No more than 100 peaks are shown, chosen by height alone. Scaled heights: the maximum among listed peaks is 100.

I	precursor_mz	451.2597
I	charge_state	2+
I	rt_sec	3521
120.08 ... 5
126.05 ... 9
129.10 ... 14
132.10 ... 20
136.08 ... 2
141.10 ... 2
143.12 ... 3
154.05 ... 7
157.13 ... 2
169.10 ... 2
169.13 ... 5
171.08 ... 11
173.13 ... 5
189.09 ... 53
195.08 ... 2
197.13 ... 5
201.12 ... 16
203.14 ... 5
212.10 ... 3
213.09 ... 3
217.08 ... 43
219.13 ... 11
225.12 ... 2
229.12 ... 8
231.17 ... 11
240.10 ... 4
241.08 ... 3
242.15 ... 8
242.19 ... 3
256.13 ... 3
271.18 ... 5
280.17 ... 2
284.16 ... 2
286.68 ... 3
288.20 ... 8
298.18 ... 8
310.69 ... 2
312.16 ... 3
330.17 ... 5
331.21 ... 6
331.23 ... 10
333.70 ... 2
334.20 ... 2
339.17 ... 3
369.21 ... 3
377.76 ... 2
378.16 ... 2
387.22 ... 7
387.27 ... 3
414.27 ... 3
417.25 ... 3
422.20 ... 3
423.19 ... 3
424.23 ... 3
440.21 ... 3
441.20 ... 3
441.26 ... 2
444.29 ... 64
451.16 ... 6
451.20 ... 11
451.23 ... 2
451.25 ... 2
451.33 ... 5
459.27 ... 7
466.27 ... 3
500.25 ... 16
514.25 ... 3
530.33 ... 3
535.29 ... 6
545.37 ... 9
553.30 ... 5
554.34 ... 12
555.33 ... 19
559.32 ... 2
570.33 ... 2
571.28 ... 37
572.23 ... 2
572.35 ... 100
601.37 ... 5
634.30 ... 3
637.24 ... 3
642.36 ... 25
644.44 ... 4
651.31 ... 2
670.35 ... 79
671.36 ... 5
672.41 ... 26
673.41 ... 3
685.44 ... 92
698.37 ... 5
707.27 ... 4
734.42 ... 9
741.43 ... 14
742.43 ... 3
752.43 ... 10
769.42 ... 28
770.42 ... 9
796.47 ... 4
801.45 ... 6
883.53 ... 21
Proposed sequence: SEIQGVRL
Reliability: near certain
Modified residues: none
Chemical formula: C38H68N12O13
Monoisotopic mass: 900.5029 Da
Mass error: +2.2 ppm
Cleavages seen: 6 of 7
Measured neutral mass: 900.505 Da
Order taken from the database: S1-E2
Assigned peaks: {"572.35": "y5", "685.44": "y6", "444.29": "y4", "189.09": "a2", "217.08": "b2", "132.10": "y1", "555.33": "y5-17", "242.15": "int IQ", "288.20": "y2", "330.17": "b3", "271.18": "y2-17", "796.47": "y7-18", "440.21": "b4-18", "441.20": "b4-17", "312.16": "b3-18", "286.68": "y5^2", "387.27": "y3", "441.26": "int QGVR"}

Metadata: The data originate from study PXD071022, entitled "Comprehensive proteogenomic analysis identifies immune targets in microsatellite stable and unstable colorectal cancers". The sample analysed here came from Homo sapiens. Sample conditions: material: primary tumor tissue (large intestine); clinical group: colorectal adenocarcinoma; extract: HLA class I peptides (W6/32 immunoprecipitation). The workflow contained no protease digestion step. The instrument used was Orbitrap Ascend.